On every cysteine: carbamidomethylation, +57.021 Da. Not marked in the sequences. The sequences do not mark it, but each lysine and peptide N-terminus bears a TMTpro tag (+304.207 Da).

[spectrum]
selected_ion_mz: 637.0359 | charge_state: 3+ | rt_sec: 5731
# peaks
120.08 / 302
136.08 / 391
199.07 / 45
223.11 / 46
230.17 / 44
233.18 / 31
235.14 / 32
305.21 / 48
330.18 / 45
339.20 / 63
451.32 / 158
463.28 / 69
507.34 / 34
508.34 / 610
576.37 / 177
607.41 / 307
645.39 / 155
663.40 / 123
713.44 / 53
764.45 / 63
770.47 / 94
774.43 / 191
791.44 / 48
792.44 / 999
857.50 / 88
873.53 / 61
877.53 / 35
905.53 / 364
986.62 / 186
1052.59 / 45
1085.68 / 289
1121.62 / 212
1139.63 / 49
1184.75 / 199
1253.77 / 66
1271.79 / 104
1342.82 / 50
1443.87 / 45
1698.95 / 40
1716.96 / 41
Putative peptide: SALSEIFSYVGK - 99%
Theoretical neutral mass: 1908.0854 Da
Explained intensity: 75%
Cleavages seen: 10 of 11
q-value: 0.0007
Order taken from the database: S1-A2
Peak annotations: 792.44 (b5); 508.34 (y2); 136.08 (imm Y); 905.53 (b6); 607.41 (y3); 120.08 (imm F); 1121.62 (b8-H2O); 774.43 (b5-H2O); 576.37 (b3); 451.32 (y1); 645.39 (b4-H2O); 663.40 (b4); 770.47 (y4); 857.50 (y5); 463.28 (b2); 764.45 (a5); 1139.63 (b8); 305.21 (intact tag); 1052.59 (b7); 877.53 (a6)

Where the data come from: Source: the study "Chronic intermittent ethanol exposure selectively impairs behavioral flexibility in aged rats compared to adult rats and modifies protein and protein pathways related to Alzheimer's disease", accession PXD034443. Sample source (organism): Rattus norvegicus. Sample details: material: hippocampus; time: aged (70 weeks old at start); tmt mix: ethanol gavage and water gavage rats; fraction: 19. The proteins underwent trypsin digestion. The experiment used Q Exactive HF as its mass spectrometer.